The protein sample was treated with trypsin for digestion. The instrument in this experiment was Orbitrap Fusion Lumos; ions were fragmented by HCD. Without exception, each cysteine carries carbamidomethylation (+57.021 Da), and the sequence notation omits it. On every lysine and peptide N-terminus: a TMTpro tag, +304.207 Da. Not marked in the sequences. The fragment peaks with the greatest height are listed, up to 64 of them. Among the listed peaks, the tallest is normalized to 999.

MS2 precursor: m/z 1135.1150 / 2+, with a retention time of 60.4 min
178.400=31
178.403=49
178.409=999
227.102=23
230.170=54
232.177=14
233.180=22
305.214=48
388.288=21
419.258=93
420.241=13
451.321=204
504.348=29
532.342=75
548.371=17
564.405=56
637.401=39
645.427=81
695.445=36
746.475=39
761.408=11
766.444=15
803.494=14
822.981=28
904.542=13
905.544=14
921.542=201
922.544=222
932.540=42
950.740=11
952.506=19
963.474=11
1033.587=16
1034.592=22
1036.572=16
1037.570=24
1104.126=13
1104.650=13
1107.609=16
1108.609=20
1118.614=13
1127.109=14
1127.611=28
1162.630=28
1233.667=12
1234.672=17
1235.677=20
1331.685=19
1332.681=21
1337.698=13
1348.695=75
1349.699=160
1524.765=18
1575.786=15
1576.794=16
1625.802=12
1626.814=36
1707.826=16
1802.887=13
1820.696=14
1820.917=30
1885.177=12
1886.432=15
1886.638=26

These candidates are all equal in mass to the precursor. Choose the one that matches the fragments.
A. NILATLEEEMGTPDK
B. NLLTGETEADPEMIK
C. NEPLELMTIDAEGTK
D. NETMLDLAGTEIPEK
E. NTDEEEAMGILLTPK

Answer: B
Matched b and y ions: 5 for A, 17 for B, 3 for C, 2 for D and 3 for E.

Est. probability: 99%
Fragment annotation:
tag ion: 305.214
b1: 419.258
y1: 451.321
a2: 504.348
b2: 532.342
y2: 564.405
b3: 645.427
y3: 695.445
b4: 746.475
b5: 803.494
a6: 904.542
a6 M+1: 905.544
y5: 921.542
y5 M+1: 922.544
b6: 932.540
b7: 1033.587
y6: 1036.572
y7: 1107.609
y7 M+1: 1108.609
b8: 1162.630
b9: 1233.667
b9 M+1: 1234.672
b9 M+2: 1235.677
y9: 1337.698
b10: 1348.695